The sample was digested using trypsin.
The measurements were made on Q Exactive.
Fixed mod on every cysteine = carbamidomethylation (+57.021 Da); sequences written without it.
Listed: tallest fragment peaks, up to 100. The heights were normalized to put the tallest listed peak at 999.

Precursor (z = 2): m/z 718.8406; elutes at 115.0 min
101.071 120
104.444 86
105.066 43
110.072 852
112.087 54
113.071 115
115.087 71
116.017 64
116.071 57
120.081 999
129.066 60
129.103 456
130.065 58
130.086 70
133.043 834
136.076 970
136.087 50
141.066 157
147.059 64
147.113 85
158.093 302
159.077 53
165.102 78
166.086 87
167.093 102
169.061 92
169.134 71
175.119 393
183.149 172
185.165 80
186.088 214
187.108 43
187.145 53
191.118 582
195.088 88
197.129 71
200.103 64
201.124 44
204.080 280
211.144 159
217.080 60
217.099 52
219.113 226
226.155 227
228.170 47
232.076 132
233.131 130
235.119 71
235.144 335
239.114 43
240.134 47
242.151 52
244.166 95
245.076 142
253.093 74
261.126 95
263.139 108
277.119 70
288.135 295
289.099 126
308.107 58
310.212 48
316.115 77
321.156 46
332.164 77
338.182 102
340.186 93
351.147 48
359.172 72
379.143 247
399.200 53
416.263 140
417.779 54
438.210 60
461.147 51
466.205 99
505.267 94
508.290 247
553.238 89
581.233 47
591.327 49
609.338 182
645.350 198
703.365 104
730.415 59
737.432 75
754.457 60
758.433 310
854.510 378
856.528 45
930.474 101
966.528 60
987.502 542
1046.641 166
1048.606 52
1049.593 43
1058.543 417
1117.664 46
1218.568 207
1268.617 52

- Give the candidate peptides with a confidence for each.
  AFCAGGDLHGLYR
Posterior probability: 0.99

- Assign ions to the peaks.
  120.08 is Imm-F; 136.08 is Imm-Y; 110.07 is Imm-H; 133.04 is Imm-C(cam); 191.12 is a2; 987.50 is y9; 1058.54 is y10; 175.12 is y1; 758.43 is y6; 158.09 is y1-NH3; 204.08 is CA-CO internal; 508.29 is y4; 379.14 is b3; 219.11 is b2; 186.09 is AGG internal; 1218.57 is y11; 645.35 is y5; 232.08 is CA internal; 289.10 is CAG internal; 101.07 is AG-CO internal; 167.09 is HG-CO internal; 338.18 is y2; 930.47 is y8; 195.09 is HG internal; 129.07 is AG internal; 308.11 is FC internal; 112.09 is Imm-R-NH3; 351.15 is a3; 321.16 is y2-NH3

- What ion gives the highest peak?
  Assignment for m/z 120.081: Imm-F, i.e. the immonium ion of phenylalanine.

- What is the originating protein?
  3-hydroxyisobutyryl-CoA hydrolase (L490_2434, A0ABR4RGW6), residues 65 to 77.

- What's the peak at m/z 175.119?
  Assignment for m/z 175.119: y1, i.e. the last residue (R), charge 1+.

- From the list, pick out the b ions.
  b2 and b3.